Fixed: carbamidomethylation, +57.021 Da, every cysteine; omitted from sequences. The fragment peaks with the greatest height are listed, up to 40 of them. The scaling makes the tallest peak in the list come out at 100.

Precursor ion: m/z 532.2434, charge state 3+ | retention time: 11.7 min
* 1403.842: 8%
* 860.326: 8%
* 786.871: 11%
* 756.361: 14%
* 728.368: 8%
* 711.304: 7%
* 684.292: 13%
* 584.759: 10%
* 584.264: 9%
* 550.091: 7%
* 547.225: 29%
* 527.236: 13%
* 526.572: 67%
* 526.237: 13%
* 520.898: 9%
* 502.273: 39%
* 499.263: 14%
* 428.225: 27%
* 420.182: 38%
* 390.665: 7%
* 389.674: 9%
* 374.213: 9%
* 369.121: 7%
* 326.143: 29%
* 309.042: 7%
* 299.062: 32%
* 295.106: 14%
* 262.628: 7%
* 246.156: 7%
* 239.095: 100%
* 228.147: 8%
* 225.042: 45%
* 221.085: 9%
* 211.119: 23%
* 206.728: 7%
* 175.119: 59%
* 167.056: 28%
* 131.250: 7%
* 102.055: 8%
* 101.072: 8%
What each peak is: 101.072: Q immonium, 102.055: E immonium, 175.119: y1, 211.119: b2-NH3, 228.147: b2, 246.156: y2, 374.213: y3, 420.182: y7^2, 428.225: b4, 499.263: b5, 502.273: y4, 526.237: parent-H2O^3, 526.572: parent-NH3^3, 547.225: b10^2, 584.264: y10^2, 684.292: y12^2, 728.368: a7, 756.361: b7
Call: ARAEAQEAEDQQAR with a sodium ion in place of a proton (+21.982 Da) (unlocalised)
ID confidence: 0.90

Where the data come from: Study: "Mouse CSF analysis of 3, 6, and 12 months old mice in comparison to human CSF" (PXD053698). The study covers Homo sapiens and Mus musculus. Sample conditions: material: cerebrospinal fluid. Digestion protease: trypsin. Fragmentation was carried out by HCD, with Q Exactive as the instrument.